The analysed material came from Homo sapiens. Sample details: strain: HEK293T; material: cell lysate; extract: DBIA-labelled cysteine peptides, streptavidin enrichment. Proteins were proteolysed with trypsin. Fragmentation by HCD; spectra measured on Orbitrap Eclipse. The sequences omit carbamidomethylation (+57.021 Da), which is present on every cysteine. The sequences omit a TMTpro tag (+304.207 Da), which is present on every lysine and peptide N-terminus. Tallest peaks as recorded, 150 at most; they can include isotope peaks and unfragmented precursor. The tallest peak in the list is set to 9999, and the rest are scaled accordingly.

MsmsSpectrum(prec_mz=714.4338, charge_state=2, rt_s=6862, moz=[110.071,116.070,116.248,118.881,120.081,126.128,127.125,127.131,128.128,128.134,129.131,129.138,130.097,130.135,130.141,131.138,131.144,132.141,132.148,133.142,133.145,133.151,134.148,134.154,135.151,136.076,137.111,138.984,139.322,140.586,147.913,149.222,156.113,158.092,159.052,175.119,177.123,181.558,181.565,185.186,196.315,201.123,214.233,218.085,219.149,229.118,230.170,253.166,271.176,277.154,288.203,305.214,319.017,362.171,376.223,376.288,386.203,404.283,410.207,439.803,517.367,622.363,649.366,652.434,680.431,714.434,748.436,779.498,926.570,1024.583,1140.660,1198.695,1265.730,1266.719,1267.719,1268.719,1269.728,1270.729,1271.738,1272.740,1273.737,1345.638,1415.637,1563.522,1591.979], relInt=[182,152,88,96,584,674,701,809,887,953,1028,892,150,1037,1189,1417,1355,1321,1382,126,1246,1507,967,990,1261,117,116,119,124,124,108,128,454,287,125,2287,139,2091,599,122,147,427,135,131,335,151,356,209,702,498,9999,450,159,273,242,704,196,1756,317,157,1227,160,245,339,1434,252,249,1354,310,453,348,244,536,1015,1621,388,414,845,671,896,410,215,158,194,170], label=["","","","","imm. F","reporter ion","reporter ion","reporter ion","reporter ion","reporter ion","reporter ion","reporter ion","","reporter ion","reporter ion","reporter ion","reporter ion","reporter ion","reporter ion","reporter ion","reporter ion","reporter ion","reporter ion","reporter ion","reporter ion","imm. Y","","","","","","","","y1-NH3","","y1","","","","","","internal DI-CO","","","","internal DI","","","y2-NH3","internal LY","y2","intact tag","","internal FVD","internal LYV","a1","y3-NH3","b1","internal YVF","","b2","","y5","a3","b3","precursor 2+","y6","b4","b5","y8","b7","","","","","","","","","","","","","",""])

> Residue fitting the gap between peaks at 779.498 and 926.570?
A gap of 147.072 fits phenylalanine (F), residue mass 147.068.

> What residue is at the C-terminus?
Arginine (R).

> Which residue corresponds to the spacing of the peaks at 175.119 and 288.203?
Observed 113.084, residue mass 113.084, matched to leucine or isoleucine (L/I).

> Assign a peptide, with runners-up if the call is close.
VLYVFVDIR - near certain

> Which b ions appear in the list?
b1, b2, b3, b4, b5 and b7.

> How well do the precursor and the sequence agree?
The m/z should be 714.4327 in theory, so the error is +1.5 ppm.

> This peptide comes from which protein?
2-(3-amino-3-carboxypropyl)histidine synthase subunit 1 (DPH1, Q9BZG8), residues 145 to 153.

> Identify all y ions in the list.
y1, y2, y5, y6 and y8.